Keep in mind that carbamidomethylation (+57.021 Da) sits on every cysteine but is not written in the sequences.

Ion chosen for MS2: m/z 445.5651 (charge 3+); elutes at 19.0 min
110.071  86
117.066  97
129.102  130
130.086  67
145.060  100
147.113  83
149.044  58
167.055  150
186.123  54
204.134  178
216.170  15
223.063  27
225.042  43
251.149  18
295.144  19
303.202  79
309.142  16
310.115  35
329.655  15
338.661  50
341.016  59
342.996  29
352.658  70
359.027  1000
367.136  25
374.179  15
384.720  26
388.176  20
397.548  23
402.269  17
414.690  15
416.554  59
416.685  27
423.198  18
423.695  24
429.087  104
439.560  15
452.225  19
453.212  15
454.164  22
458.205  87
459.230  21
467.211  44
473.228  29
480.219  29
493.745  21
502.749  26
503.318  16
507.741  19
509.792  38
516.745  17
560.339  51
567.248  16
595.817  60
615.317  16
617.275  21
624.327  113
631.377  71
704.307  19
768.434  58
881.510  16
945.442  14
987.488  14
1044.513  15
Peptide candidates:
- [-17.0265]-QFDSRSARTVGK (95%)
Chemical formula: C56H91N19O19 | Precursor error: -0.3 ppm | Intensity explained: 23% | Backbone bonds with an ion: 6 of 11 | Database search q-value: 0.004 | From protein: J domain-containing protein (AXG93_2528s1520, A0A176WR65) | Taxon: Marchantia polymorpha | Measured neutral mass: 1333.673 Da | Order taken from the database: Q1-R5, R8-T9
Peaks accounted for: 129.102 (y1-18), 130.086 (y1-17), 147.113 (y1), 186.123 (y2-18), 204.134 (y2), 303.202 (y3), 309.142 (b5(2+)), 352.658 (b6(2+)), 388.176 (b7(2+)), 439.560 (precursor-18(3+)), 507.741 (b9-18(2+)), 516.745 (b9(2+)), 617.275 (b5), 631.377 (y6), 704.307 (b6)

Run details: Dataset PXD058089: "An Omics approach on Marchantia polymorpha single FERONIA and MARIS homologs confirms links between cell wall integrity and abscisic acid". The specimen is from Marchantia polymorpha. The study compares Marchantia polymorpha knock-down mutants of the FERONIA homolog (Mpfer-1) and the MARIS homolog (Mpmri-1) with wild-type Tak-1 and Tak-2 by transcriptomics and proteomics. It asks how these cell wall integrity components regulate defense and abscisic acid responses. Sample details: run type: fraction series; material: thallus with rhizoids; pooled conditions: Tak-1, Tak-2, Mpfer-1, Mpmri-1; extract: strong cation exchange fractionation; fraction: SCX fraction 8. Protease used: trypsin. Note that the data were acquired on Q Exactive Plus with HCD fragmentation.